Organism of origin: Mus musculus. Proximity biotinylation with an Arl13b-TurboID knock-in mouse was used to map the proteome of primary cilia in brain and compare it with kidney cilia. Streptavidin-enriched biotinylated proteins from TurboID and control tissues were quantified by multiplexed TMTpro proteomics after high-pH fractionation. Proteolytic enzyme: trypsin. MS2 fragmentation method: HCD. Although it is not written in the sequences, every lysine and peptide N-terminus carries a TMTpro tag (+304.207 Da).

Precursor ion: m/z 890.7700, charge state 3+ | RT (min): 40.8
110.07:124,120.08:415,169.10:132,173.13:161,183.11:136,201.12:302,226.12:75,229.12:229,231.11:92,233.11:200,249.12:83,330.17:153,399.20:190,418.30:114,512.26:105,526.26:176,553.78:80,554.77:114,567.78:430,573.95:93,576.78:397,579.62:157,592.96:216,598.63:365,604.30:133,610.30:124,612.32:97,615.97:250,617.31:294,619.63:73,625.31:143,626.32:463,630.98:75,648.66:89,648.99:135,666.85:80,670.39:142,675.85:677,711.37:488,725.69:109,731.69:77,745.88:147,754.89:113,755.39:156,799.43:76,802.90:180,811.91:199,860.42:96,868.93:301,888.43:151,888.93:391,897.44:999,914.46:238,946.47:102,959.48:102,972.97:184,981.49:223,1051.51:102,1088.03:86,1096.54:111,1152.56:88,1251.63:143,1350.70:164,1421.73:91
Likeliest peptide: LHDEDHTVVASNNGPAFTVEVD
Posterior probability: 99%
PTMs: only the fixed ones; Theoretical neutral mass: 2669.2894 Da; Error: -0.5 ppm; Share of listed intensity explained: 77%; Bond coverage: 15 of 21; Protein: Propionyl-CoA carboxylase alpha chain, mitochondrial (Pcca, Q91ZA3); Location: 561-582; Organism: Mus musculus; Neutral mass: 2669.288 Da; Residues the ladder does not order: H2-D3, P15-A16, F17-E20, V21-D22
Interpreted peaks: y2 233.11 | b1 418.30 | b3 670.39 | b4 799.43 | b5 914.46 | b6 1051.51 | b6^2 526.26 | b7 1152.56 | b7^2 576.78 | b8 1251.63 | b8^2 626.32 | b9 1350.70 | b9^2 675.85 | b10 1421.73 | b10^2 711.37 | b11^2 754.89 | b12^2 811.91 | b13^2 868.93 | b14^2 897.44 | b16^2 981.49 | b7-18^2 567.78 | b8-18^2 617.31 | b9-18^2 666.85 | b11-18^2 745.88 | b12-18^2 802.90 | b13-17^2 860.42 | b14-18^2 888.43 | b14-17^2 888.93 | b16-17^2 972.97 | b18-18^2 1096.54 | internal PA 169.10 | internal TV-28 173.13 | internal TV-18 183.11 | internal TV 201.12 | internal GPA 226.12 | internal VE 229.12 | internal FT-18 231.11 | internal FT 249.12 | internal TVE 330.17 | imm H 110.07 | imm F 120.08 | b11^2 M+1 755.39